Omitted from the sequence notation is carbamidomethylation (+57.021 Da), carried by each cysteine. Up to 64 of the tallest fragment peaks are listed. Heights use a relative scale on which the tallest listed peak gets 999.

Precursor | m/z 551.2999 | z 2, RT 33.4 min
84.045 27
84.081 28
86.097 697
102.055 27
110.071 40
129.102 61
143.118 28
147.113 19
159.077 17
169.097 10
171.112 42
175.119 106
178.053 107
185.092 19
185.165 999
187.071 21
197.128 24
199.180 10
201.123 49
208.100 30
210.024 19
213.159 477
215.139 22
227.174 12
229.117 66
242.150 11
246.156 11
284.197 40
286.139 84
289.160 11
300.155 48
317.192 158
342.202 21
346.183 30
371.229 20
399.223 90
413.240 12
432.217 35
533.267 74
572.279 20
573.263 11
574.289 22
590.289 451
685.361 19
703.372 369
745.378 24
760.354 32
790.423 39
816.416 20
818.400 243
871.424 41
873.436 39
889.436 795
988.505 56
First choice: LVADLGTDAAR
Posterior probability: 0.99
Mods: none
Theoretical neutral mass: 1100.5826 Da
Precursor mass error: +2.4 ppm
Backbone bonds with an ion: 10 of 10
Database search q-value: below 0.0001
Organism: Amycolatopsis mediterranei
Observed mass: 1100.585 Da
Residues the ladder does not order: none
Assigned peaks:
84.045 27 n/a
84.081 28 n/a
86.097 697 L/I immonium
102.055 27 n/a
110.071 40 n/a
129.102 61 n/a
143.118 28 internal VA-CO
147.113 19 n/a
159.077 17 internal GT
169.097 10 n/a
171.112 42 internal VA
175.119 106 y1
178.053 107 n/a
185.092 19 n/a
185.165 999 a2
187.071 21 internal AD
197.128 24 n/a
199.180 10 n/a
201.123 49 internal DL-CO
208.100 30 n/a
210.024 19 n/a
213.159 477 b2
215.139 22 n/a
227.174 12 n/a
229.117 66 internal DL
242.150 11 n/a
246.156 11 y2
284.197 40 b3
286.139 84 internal VAD
289.160 11 n/a
300.155 48 internal ADL
317.192 158 y3
342.202 21 n/a
346.183 30 n/a
371.229 20 a4
399.223 90 b4
413.240 12 n/a
432.217 35 y4
533.267 74 y5
572.279 20 y6-H2O
573.263 11 y6-NH3
574.289 22 n/a
590.289 451 y6
685.361 19 y7-H2O
703.372 369 y7
745.378 24 n/a
760.354 32 n/a
790.423 39 n/a
816.416 20 n/a
818.400 243 y8
871.424 41 y9-H2O
873.436 39 n/a
889.436 795 y9
988.505 56 y10

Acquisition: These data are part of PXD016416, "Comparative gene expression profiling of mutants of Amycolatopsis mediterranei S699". Material from Amycolatopsis mediterranei S699 was analysed. Peptides were produced with trypsin as the protease. Acquisition was done on Q Exactive.